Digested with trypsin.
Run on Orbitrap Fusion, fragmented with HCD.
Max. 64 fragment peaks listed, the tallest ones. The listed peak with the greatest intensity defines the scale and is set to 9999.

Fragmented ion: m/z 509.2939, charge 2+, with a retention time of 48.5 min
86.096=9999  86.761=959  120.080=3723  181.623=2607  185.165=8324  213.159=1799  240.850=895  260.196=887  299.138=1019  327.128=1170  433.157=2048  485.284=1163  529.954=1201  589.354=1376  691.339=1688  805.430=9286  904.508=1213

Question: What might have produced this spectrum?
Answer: IVSESEILK (confident, 98%)

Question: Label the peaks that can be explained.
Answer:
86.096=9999 [immonium L/I]  86.761=959 [?]  120.080=3723 [?]  181.623=2607 [?]  185.165=8324 [a2]  213.159=1799 [b2]  240.850=895 [?]  260.196=887 [y2]  299.138=1019 [?]  327.128=1170 [?]  433.157=2048 [internal-SESE]  485.284=1163 [?]  529.954=1201 [?]  589.354=1376 [y5]  691.339=1688 [?]  805.430=9286 [y7]  904.508=1213 [?]

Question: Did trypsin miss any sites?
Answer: Count: 0.

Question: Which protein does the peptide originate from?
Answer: Protein mago nashi homolog (MAGO, O23676), residues 67 to 75.

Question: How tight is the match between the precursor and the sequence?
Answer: The theoretical value, m/z 509.2950, yields a relative error of -2.1 ppm.

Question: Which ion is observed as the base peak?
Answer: Peak m/z 86.096 -> immonium L/I: the immonium ion of leucine or isoleucine.